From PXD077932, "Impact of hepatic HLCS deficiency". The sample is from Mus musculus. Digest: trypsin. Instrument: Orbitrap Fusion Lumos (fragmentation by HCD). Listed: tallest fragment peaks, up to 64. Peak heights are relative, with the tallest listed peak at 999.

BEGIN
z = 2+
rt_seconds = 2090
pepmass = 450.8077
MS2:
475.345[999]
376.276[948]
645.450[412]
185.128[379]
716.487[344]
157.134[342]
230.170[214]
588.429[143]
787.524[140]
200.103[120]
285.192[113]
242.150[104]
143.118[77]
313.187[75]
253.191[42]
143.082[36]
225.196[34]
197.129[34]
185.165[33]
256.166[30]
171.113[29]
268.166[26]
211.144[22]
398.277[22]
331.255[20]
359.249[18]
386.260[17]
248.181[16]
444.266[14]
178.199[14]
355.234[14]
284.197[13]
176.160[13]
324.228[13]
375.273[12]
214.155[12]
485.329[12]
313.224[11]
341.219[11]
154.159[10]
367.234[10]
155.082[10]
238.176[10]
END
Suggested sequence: IAAGLVK[TMT6plex]
Estimated confidence: near certain
Modified residues: a TMT 6/10/11-plex tag on K7; Mass error: +0.2 ppm; Matched intensity: 91%; Cleavages seen: 6 of 6; Taxon: Mus musculus; Neutral mass: 899.601 Da
Peaks accounted for: 376.276 = y1 | 475.345 = y2 | 588.429 = y3 | 645.450 = y4 | 716.487 = y5 | 787.524 = y6 | 185.128 = b2 | 256.166 = b3 | 313.187 = b4 | 359.249 = y1-17 | 157.134 = a2 | 285.192 = a4 | 143.082 = int AA | 143.118 = int GL-28 | 171.113 = int GL | 200.103 = int AAG | 242.150 = int AGL | 341.219 = int AGLV | 230.170 = tag ion